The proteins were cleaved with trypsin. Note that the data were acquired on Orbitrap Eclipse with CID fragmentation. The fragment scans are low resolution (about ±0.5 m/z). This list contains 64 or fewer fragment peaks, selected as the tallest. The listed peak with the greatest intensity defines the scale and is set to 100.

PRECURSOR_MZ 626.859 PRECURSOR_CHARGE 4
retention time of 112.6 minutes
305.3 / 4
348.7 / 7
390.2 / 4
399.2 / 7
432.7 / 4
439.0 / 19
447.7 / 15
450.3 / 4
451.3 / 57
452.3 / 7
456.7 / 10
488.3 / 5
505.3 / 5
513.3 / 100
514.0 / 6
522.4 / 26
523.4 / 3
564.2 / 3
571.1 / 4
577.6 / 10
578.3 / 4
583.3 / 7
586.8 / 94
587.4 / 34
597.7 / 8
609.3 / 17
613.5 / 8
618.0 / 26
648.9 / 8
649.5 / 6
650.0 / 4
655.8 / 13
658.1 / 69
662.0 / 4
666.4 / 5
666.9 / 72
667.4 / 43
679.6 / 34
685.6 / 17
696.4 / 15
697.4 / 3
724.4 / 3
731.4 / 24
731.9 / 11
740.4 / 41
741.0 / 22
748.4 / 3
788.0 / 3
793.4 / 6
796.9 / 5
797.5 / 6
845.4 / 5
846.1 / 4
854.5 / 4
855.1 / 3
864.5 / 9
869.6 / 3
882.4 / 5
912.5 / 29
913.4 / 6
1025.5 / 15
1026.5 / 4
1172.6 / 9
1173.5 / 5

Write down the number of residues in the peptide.
Peptide length = 17 residues.

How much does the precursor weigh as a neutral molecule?
The neutral mass is 2503.407 Da, from (m/z − 1.00728) × 4.

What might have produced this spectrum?
[TMTpro]-DYLTDLFPILELGTSAK[TMTpro]
Posterior probability: 99%
Also possible: none

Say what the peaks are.
305.3 y(3)(2+)
451.3 y(1)
452.3 y(1) M+1
456.7 b(5)(2+)
513.3 b(6)(2+)
522.4 y(2)
523.4 y(2) M+1
583.3 b(2)
586.8 b(7)(2+)
609.3 y(3)
658.1 y(10)-H2O(2+)
666.9 y(10)(2+)
696.4 b(3)
697.4 b(3) M+1
740.4 y(11)(2+)
788.0 y(12)-H2O(2+)
796.9 y(12)(2+)
797.5 b(4)
854.5 y(13)(2+)
869.6 b(12)(2+)
912.5 b(5)
913.4 b(5) M+1
1025.5 b(6)
1026.5 b(6) M+1
1172.6 b(7)
1173.5 b(7) M+1

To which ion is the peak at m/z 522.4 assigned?
At m/z 522.4 the ion is y(2), which denotes the last 2 residues (AK), charge 1+.